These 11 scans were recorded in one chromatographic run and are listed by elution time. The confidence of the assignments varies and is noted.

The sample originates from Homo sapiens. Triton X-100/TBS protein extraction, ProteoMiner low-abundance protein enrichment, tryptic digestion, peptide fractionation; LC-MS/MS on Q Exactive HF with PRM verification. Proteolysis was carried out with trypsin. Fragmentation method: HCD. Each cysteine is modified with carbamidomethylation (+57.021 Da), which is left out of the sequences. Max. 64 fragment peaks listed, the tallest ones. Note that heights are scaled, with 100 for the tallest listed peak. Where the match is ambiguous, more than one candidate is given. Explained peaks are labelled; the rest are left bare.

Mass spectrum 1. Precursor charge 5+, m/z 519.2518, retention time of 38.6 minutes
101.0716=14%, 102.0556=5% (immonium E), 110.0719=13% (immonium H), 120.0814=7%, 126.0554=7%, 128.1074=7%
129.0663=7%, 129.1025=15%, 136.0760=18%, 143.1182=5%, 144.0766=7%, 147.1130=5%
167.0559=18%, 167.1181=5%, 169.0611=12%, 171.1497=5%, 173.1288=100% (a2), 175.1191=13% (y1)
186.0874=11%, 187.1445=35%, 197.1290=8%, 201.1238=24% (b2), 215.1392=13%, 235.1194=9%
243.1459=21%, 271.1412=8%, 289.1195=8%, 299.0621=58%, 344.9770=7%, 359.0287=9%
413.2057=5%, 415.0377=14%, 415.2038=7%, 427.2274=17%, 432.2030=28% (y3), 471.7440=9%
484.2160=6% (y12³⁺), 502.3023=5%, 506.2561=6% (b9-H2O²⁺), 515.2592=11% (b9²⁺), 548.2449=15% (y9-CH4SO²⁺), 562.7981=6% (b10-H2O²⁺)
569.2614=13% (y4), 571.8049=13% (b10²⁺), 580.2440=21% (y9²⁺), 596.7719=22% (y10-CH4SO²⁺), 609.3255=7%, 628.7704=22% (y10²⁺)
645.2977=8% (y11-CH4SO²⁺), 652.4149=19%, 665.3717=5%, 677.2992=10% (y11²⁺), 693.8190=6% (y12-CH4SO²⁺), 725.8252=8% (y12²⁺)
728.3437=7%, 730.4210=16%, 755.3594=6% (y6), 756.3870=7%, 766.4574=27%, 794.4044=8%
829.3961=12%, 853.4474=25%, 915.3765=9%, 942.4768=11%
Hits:
#1 TVTIENHPHLPPPPM(+15.99)CSVHPCR, 0.99
Elemental formula: C111H174N34O32S3; Protein: Ubiquitin-like-conjugating enzyme ATG3 (ATG3, Q9NT62); Residues: 244-265; Order not fixed by the main ion series: T1-V2, T3-H9, P14-C16, S17-V18, P20-C21

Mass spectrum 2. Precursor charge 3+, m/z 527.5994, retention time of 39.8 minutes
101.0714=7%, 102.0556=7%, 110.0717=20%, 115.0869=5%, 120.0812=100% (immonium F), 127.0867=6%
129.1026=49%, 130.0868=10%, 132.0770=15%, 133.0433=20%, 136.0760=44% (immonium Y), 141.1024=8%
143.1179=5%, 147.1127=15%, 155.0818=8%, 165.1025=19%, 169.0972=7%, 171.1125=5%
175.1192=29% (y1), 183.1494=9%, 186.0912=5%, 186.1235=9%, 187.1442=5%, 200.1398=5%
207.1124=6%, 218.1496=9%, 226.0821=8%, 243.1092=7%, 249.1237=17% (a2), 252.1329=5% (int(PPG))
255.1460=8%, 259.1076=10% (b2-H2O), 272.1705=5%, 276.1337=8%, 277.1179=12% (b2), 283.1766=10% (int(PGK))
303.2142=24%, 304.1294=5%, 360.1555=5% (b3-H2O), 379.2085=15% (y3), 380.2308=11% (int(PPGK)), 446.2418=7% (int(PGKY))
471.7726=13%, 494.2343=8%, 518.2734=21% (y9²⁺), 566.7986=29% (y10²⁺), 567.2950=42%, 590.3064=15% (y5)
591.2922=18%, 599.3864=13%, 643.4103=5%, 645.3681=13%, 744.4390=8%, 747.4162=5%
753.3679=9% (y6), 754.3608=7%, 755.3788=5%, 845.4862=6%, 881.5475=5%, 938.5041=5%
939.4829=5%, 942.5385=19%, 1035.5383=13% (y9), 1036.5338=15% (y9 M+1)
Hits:
#1 FQ(+0.98)TAPPGKYPNGFR, 0.60
#2 FQTAPPGKYPN(+0.98)GFR, 0.35
Protein: Mitochondrial carnitine/acylcarnitine carrier protein (SLC25A20, O43772); Residues: 237-250

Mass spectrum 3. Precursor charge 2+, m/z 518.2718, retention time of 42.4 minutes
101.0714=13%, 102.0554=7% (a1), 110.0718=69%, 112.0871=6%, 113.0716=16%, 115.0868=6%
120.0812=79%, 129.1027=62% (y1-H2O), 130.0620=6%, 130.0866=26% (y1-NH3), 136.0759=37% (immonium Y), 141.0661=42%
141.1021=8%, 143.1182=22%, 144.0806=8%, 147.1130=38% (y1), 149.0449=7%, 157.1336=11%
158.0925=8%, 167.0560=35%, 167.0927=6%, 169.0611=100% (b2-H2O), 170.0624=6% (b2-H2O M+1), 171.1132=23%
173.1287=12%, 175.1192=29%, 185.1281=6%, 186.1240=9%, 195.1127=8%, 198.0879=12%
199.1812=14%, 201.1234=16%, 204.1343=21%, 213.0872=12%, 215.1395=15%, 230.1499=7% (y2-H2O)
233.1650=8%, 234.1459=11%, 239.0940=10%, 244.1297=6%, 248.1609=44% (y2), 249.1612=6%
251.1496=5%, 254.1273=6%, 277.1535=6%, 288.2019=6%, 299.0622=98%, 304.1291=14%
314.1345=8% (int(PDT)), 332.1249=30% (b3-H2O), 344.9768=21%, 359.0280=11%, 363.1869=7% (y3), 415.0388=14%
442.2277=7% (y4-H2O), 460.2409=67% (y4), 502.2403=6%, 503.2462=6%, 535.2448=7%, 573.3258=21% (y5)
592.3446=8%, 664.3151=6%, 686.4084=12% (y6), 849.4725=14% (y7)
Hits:
#1 (+42.01)-SGYLLPDTK, 0.99
Elemental formula: C47H74N10O16; Protein: Endoplasmin (HSP90B1, P14625); Residues: 725-733; Order not fixed by the main ion series: S1-G2

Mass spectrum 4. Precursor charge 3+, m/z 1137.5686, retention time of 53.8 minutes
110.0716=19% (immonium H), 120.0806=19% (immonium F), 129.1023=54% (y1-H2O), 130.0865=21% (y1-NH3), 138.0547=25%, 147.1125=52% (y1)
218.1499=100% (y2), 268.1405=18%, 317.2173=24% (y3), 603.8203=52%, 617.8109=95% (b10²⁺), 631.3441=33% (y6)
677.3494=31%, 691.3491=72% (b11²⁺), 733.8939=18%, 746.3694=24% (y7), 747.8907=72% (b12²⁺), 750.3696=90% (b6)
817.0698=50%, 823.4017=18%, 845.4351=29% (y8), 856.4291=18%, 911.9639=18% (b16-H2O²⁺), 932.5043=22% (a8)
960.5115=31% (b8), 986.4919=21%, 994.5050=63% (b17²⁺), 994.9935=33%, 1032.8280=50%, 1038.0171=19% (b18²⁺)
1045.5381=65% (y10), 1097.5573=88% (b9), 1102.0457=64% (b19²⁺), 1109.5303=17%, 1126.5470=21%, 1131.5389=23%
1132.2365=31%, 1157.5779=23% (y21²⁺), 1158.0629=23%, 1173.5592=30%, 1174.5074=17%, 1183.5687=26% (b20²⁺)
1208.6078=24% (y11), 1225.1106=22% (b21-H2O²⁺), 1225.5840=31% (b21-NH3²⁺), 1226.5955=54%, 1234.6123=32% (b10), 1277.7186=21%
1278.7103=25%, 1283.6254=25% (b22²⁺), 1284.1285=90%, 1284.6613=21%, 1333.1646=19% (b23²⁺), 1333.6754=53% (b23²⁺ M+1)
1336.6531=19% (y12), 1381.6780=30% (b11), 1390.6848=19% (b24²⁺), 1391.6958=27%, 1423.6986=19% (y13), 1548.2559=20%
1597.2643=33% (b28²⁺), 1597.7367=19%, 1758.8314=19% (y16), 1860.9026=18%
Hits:
#1 FTCRGKPIHHFLGTSTFSQYTVVDENAVAK, 0.99
Elemental formula: C153H232N42O45S; Protein: All-trans-retinol dehydrogenase [NAD(+)] ADH1B (ADH1B, P00325); Residues: 131-160; Order not fixed by the main ion series: F1-K6, P7-I8, G13-T14, S15-F17, T21-V22, E25-A27

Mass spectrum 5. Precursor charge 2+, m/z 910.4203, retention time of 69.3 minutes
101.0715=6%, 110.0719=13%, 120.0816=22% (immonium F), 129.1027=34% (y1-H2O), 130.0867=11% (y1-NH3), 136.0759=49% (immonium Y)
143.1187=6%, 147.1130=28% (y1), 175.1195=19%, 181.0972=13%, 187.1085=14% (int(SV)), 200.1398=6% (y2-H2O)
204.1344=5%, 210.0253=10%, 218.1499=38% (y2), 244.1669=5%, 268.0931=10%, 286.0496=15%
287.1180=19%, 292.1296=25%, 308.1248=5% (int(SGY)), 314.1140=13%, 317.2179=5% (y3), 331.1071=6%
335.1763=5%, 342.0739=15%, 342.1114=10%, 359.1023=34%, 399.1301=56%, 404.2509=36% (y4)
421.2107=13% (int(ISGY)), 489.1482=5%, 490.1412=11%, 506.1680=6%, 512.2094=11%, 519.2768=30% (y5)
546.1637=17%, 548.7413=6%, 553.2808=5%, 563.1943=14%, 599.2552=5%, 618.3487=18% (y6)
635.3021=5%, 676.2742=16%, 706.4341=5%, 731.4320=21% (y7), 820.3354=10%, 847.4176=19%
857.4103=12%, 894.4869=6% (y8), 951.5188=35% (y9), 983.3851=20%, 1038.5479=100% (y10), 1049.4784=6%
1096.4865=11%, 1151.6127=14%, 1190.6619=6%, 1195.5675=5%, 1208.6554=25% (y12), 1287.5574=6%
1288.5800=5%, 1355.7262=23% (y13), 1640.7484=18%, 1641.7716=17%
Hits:
#1 (+42.01)-M(+15.99)CDFGISGYLVDSVAK, 0.99
Elemental formula: C79H122N18O27S2; Order not fixed by the main ion series: M1-D3, G5-I6

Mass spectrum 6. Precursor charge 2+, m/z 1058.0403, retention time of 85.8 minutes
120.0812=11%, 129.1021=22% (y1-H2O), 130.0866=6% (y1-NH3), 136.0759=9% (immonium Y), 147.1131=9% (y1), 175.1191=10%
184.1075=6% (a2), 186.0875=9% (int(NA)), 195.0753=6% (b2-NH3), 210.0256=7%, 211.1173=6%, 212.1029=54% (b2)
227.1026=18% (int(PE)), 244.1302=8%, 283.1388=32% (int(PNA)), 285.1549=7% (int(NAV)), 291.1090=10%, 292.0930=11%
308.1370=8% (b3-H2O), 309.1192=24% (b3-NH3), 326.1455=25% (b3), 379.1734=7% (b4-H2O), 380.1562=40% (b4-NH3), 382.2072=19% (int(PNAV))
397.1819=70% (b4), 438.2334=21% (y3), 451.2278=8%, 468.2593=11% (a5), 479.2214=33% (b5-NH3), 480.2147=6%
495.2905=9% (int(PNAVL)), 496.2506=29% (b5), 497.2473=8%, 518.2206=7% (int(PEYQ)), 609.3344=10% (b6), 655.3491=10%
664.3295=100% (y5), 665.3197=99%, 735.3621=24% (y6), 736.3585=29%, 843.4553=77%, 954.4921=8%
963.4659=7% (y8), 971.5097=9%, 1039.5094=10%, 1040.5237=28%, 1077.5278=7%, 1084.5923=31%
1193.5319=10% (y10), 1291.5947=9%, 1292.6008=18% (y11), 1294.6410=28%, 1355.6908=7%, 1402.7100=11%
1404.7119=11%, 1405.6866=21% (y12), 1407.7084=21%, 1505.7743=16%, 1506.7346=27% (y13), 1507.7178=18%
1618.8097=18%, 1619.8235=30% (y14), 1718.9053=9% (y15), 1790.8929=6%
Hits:
#1 NPNAVLTLVDDN(+0.98)LAPEYQK, 0.90
Elemental formula: C93H147N23O33; Protein: Ras GTPase-activating-like protein IQGAP2 (IQGAP2, Q13576); Residues: 239-257; Order not fixed by the main ion series: N1-P2, N12-L13, P15-E16, Y17-Q18

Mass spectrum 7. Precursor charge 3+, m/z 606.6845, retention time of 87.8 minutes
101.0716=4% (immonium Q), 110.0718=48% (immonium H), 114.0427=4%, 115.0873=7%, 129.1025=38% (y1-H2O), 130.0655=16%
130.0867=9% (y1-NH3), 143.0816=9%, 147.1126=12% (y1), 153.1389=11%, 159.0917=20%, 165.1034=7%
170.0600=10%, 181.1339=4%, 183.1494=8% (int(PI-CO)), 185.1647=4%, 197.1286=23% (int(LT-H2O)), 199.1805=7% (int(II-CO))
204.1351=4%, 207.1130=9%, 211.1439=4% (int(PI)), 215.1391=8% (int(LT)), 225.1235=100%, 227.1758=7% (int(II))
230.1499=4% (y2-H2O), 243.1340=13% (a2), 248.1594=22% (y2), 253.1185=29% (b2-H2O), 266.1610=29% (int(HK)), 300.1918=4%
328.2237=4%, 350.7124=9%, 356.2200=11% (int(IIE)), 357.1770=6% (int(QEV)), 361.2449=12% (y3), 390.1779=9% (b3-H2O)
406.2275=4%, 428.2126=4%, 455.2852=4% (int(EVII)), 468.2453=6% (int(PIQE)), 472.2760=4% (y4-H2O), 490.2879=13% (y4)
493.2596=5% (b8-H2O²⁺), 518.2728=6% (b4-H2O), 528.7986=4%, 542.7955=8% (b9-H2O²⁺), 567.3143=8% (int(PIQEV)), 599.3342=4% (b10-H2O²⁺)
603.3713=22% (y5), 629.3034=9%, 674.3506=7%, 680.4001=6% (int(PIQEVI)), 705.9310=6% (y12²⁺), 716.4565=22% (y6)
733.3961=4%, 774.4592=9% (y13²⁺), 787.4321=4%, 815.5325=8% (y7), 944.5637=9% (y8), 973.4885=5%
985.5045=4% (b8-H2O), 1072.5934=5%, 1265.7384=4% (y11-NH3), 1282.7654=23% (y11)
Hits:
#1 (+42.01)-DLHKPIQEVIIELTK, 0.99
Elemental formula: C83H140N20O25; Protein: All-trans-retinol dehydrogenase [NAD(+)] ADH4 (ADH4, P08319); Residues: 251-265; Order not fixed by the main ion series: D1-L2, P5-Q7

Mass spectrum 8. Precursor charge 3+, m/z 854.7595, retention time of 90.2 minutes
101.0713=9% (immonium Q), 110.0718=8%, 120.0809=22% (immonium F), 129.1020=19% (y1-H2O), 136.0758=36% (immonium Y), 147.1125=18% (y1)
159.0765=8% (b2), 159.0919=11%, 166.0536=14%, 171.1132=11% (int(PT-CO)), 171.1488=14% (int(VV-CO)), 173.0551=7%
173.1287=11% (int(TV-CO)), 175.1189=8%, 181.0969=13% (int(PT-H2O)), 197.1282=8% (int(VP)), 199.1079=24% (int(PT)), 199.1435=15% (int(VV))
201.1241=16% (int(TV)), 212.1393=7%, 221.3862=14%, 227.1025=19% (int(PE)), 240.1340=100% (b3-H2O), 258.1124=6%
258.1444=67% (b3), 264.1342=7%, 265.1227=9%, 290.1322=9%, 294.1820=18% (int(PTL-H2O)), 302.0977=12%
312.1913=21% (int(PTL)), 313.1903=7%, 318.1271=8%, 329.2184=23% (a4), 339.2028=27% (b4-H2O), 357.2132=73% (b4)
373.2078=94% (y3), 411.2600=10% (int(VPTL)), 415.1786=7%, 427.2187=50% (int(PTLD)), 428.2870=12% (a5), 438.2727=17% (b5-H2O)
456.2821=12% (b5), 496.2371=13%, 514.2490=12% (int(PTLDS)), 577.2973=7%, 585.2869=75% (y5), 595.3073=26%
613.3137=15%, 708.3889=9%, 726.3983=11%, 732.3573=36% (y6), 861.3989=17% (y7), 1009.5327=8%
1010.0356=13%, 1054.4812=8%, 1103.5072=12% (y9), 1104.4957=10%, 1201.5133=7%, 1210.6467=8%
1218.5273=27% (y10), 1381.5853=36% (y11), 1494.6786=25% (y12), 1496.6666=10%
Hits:
#1 GTVVVPTLDSVLYDNQEFPDPEK, 0.99
Elemental formula: C115H176N26O40; Protein: Cytochrome P450 2E1 (CYP2E1, P05181); Residues: 386-408; Order not fixed by the main ion series: G1-T2, P6-V11, N15-Q16, P19-D20, P21-E22

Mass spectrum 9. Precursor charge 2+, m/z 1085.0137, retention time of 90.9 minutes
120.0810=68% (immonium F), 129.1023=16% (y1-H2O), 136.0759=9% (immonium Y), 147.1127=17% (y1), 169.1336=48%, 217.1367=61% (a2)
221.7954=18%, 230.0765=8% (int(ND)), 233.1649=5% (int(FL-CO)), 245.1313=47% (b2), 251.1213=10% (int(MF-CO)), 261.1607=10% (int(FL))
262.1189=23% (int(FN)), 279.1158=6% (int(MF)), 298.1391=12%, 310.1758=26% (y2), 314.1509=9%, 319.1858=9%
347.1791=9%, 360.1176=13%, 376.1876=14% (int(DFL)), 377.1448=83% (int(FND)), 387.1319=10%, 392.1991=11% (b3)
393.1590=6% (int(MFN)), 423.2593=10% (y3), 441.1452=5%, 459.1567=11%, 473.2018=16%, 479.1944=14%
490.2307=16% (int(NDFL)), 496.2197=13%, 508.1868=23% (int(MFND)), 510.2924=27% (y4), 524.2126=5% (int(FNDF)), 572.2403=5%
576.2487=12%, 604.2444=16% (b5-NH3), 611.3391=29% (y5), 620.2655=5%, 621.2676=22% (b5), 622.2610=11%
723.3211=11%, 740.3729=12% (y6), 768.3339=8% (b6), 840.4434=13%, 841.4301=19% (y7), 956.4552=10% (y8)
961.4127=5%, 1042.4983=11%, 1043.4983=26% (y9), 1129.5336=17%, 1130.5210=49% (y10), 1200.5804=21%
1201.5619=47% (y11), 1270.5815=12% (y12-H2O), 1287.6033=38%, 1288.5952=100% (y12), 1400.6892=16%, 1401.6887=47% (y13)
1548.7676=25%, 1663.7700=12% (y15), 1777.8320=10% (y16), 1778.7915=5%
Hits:
#1 LMFNDFLSASSDTQ(+0.98)TSLYK, 0.90
Elemental formula: C96H145N21O34S; Protein: Hydroxymethylglutaryl-CoA synthase, mitochondrial (HMGCS2, P54868); Residues: 315-333; Order not fixed by the main ion series: L1-M2

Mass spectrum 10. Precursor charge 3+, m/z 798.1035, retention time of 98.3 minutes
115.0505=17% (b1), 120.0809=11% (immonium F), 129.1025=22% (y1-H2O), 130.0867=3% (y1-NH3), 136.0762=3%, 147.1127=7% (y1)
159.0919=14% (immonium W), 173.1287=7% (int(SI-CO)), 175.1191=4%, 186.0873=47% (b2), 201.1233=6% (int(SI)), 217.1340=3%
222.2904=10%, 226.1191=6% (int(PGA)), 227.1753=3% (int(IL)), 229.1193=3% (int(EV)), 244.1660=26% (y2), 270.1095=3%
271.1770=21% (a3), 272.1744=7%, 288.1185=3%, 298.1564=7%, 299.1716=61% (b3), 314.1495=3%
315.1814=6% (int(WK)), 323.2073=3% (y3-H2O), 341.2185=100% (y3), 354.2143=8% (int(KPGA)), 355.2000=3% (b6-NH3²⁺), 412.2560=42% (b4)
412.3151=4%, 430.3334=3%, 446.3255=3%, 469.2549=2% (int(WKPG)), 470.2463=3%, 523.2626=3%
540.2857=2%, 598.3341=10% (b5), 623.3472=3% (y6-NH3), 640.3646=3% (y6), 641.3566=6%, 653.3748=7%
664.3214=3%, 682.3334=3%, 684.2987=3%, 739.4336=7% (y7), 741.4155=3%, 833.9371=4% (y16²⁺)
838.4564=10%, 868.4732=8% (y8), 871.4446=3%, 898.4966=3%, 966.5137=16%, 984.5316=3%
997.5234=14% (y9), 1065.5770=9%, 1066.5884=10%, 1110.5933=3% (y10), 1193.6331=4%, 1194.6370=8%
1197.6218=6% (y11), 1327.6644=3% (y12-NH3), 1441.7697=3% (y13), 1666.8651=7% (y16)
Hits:
#1 (+43.01)-AAILWKPGAPFSIEEVEVAPPK, 0.99
Elemental formula: C113H174N26O31; Protein: Alcohol dehydrogenase 6 (ADH6, P28332); Residues: 12-33; Order not fixed by the main ion series: P7-A9, P10-F11, E17-A19

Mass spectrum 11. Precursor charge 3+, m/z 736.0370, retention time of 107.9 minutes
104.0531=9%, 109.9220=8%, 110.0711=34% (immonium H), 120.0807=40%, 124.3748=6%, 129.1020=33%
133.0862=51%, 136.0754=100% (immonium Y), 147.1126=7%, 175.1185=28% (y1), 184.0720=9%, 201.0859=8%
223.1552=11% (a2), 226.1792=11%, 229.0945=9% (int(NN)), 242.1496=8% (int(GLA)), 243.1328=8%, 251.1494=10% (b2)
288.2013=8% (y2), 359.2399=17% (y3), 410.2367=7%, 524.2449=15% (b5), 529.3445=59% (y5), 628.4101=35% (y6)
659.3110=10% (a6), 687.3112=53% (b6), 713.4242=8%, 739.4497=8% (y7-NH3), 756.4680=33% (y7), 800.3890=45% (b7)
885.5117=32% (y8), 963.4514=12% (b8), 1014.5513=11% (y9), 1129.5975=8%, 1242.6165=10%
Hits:
#1 HIDSAYLYNNEEQVGLAIR as its M+1 isotope, 0.90
Elemental formula: C97H149N27O32; Protein: Aldo-keto reductase family 1 member C4 (AKR1C4, P17516); Residues: 48-66; Order not fixed by the main ion series: H1-I2, D3-A5, G15-L16